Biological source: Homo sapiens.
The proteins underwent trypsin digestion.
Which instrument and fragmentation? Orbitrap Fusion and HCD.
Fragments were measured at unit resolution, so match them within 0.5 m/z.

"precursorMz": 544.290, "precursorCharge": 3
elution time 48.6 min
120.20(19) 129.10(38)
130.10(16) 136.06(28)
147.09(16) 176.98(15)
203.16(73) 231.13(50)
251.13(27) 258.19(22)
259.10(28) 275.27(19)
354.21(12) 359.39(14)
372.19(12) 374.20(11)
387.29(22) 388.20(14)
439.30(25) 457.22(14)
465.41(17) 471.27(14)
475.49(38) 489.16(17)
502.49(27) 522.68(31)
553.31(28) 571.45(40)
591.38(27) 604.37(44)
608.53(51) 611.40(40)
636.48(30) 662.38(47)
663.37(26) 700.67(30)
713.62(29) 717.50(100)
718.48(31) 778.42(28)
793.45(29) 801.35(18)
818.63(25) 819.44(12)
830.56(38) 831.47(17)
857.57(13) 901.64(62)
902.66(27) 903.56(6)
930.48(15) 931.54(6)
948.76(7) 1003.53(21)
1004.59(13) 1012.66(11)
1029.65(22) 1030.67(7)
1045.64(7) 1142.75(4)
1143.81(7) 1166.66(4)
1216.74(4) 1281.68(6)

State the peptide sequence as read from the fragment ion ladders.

Precursor m/z 544.290 at 3+ works out to 1629.848 Da neutral mass.

y series | from C-terminus | start H2O + H+ (19.018):
y1 147.09: +128.07 = K/Q
y(n) 475.49: +328.40 = an unread stretch
y(n) 604.37: +128.88 = E
y(n) 717.50: +113.13 = L/I
y(n) 830.56: +113.06 = L/I
y(n) 901.64: +71.08 = A
y(n) 1029.65: +128.01 = K/Q
y(n) 1142.75: +113.10 = L/I
Step from the final y ion to the whole peptide (MH+): 488.11 = an unread stretch

From a start of one proton (1.007), the b ions read from the N-terminal end:
b2 231.13: +230.12 = a gap that could be D + D, or E + T, or M + V
b4 489.16: +258.03 = possibly E + E
b(n) 801.35: +312.19 = possibly R + R

That gives [gap 230.12][gap 258.03]L(K/Q)ALLE[gap 328.40](K/Q); these steps do not settle the rest. Any L could be I.

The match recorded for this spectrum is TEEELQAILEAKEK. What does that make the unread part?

TE weighs 230.090, for the gap of 230.12.
EE weighs 258.085, for the gap of 258.03.
AKE weighs 328.175, for the gap of 328.40.
Peptide mass: 1629.846 Da (calculated).

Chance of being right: 0.99
Matched peaks:
129.10: y1-H2O+
147.09: y1+
203.16: a2+
231.13: b2+
258.19: y2-H2O+
259.10: y2-NH3+
359.39: y6++
387.29: y3-NH3+
471.27: b4-H2O+
475.49: y4+
489.16: b4+
604.37: y5+
636.48: y11++
700.67: y12++
717.50: y6+
718.48: y6+ isotope
801.35: b7+
830.56: y7+
831.47: y7+ isotope
901.64: y8+
902.66: y8+ isotope
1012.66: y9-NH3+
1029.65: y9+
1030.67: y9+ isotope
1142.75: y10+